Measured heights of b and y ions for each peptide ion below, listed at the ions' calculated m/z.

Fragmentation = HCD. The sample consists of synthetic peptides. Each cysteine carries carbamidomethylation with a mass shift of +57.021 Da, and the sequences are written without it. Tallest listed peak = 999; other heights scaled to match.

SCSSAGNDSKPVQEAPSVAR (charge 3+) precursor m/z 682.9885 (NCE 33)
#1 175.119=86 = y1
#2 246.156=55 = y2
#3 248.070=622 = b2
#4 265.158=78 = y5²⁺
#5 300.677=10 = y6²⁺
#6 335.102=122 = b3
#7 345.224=17 = y3
#8 422.134=15 = b4
#9 429.227=15 = y8²⁺
#10 432.257=42 = y4
#11 493.171=22 = b5
#12 527.288=149 = y10²⁺
#13 529.309=501 = y5
#14 591.336=92 = y11²⁺
#15 600.346=265 = y6
#16 634.852=151 = y12²⁺
#17 692.365=62 = y13²⁺
#18 729.389=210 = y7
#19 749.386=87 = y14²⁺
#20 777.897=383 = y15²⁺
#21 779.262=10 = b8
#22 813.416=259 = y16²⁺
#23 856.932=269 = y17²⁺
#24 857.448=420 = y8
#25 900.448=550 = y18²⁺
#26 956.516=59 = y9
#27 1053.569=999 = y10
#28 1181.664=38 = y11
#29 1190.511=8 = b12
#30 1268.696=45 = y12
#31 1383.723=18 = y13
#32 1554.787=8 = y15

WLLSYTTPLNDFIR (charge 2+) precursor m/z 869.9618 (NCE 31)
#1 175.119=81 = y1
#2 288.203=22 = y2
#3 300.171=988 = b2
#4 413.255=165 = b3
#5 435.271=149 = y3
#6 437.743=36 = y7²⁺
#7 488.267=10 = y8²⁺
#8 500.287=47 = b4
#9 663.350=31 = b5
#10 664.341=51 = y5
#11 777.425=26 = y6
#12 874.478=999 = y7
#13 975.526=446 = y8
#14 1076.573=780 = y9
#15 1239.637=334 = y10
#16 1326.669=613 = y11
#17 1439.753=427 = y12
#18 1552.837=35 = y13

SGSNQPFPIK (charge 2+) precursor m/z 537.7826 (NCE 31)
#1 145.061=177 = b2
#2 147.113=272 = y1
#3 232.093=82 = b3
#4 260.197=80 = y2
#5 346.136=114 = b4
#6 357.250=919 = y3
#7 365.218=4 = y6²⁺
#8 422.240=9 = y7²⁺
#9 465.756=4 = y8²⁺
#10 474.194=130 = b5
#11 494.267=3 = y9²⁺
#12 504.318=118 = y4
#13 571.247=15 = b6
#14 601.371=999 = y5
#15 718.315=51 = b7
#16 729.429=54 = y6
#17 815.368=5 = b8
#18 843.472=138 = y7
#19 928.452=19 = b9
#20 930.504=120 = y8
#21 987.526=39 = y9